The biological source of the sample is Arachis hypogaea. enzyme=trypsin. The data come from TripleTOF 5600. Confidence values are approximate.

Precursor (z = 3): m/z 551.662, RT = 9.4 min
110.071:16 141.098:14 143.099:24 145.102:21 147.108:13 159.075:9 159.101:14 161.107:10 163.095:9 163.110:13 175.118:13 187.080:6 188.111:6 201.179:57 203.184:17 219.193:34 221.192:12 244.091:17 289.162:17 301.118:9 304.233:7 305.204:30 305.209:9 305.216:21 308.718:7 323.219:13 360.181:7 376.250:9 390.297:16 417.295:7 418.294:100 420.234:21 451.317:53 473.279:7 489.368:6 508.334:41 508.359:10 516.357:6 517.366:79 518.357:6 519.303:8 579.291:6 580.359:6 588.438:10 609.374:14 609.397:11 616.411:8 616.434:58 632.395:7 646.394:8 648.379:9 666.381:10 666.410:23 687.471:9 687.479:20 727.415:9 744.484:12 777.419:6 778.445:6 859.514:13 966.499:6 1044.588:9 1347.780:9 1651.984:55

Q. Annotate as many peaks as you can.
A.
y1+ +K[iTRAQ8plex]	451.32
y2+ +G	508.33
y3+ +T	609.40
y4+ +G	666.41
y7+ +GDQ	966.50
b1+ +[iTRAQ8plex]-I	418.29
b2+ +V	517.37
b3+ +V	616.43
b4+ +A	687.47
b5+ +G	744.48
b6+ +D	859.51
b8+ +QG	1044.59
a1+	390.30
a2+	489.37
a3+	588.44
internal AGD	244.09
whole tag	305.21

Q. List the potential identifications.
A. [iTRAQ8plex]-IVVAGDQGTGK[iTRAQ8plex] (99%)